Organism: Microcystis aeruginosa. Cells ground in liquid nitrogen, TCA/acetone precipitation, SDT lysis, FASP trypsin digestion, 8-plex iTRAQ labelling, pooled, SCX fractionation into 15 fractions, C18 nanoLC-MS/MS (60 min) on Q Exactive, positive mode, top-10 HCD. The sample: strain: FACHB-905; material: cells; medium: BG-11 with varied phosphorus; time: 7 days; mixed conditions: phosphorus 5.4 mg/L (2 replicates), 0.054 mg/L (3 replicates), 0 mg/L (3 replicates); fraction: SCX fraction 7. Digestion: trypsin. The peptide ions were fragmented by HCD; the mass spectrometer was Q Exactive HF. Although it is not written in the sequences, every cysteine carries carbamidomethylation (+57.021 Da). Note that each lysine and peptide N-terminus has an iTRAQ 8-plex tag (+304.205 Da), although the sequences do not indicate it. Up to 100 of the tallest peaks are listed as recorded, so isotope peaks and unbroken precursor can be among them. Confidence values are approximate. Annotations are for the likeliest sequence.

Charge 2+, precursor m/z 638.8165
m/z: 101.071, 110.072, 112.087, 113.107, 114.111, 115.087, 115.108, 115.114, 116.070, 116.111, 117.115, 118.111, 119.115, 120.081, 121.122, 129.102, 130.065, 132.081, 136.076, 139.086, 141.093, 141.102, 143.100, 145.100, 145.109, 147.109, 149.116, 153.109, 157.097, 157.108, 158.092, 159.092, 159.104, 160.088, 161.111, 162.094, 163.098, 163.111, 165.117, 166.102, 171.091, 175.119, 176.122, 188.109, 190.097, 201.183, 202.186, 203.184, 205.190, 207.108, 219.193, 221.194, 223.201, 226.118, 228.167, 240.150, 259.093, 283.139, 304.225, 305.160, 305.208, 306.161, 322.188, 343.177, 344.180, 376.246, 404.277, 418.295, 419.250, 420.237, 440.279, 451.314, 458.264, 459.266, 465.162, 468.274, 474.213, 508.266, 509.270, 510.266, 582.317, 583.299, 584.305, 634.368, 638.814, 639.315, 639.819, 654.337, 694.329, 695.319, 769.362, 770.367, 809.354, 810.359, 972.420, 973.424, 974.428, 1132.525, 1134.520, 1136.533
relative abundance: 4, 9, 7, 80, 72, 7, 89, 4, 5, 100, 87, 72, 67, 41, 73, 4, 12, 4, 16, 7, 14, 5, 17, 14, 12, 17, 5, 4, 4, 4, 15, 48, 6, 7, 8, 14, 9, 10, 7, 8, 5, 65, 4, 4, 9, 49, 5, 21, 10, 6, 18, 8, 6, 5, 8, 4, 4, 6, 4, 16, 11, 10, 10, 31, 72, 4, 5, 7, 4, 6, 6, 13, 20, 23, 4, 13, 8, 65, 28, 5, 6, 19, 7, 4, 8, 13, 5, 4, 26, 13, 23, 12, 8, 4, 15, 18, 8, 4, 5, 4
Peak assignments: 116.111 [tag reporter]; 115.108 [tag reporter]; 117.115 [tag reporter]; 113.107 [tag reporter]; 121.122 [tag reporter]; 118.111 [tag reporter]; 114.111 [tag reporter]; 119.115 [tag reporter]; 508.266 [y3]; 175.119 [y1]; 159.092 [immonium W]; 509.270 [y3 M+1]; 694.329 [y5]; 769.362 [b4]; 583.299 [b2]; 136.076 [immonium Y]; 305.160 [y2-NH3]; 158.092 [y1-NH3]; 468.274 [b1]; 639.315 [prec²⁺ M+1]; 770.367 [b4 M+1]; 322.188 [y2]; 638.814 [prec²⁺]; 809.354 [y6]; 584.305 [b2 M+1]; 112.087 [immonium R-NH3]; 440.279 [a1]; 639.819 [prec²⁺ M+2]; 115.114 [tag reporter]; 654.337 [b3]; 810.359 [y6 M+1]; 157.108 [y1-H2O]; 176.122 [y1 M+1]
Best match: YDADWFR - 98%
Elemental formula: C53[13C]7H81N14[15N]O16
Calculated monoisotopic mass: 1275.6191 Da
Precursor error: -0.5 ppm
Matched intensity: 60%
Bonds covered: 6 of 6
Protein match: Light-independent protochlorophyllide reductase subunit B (chlB, B0JGE2)
Protein positions: 336-342
Taxon: Microcystis aeruginosa
Measured neutral mass: 1275.618 Da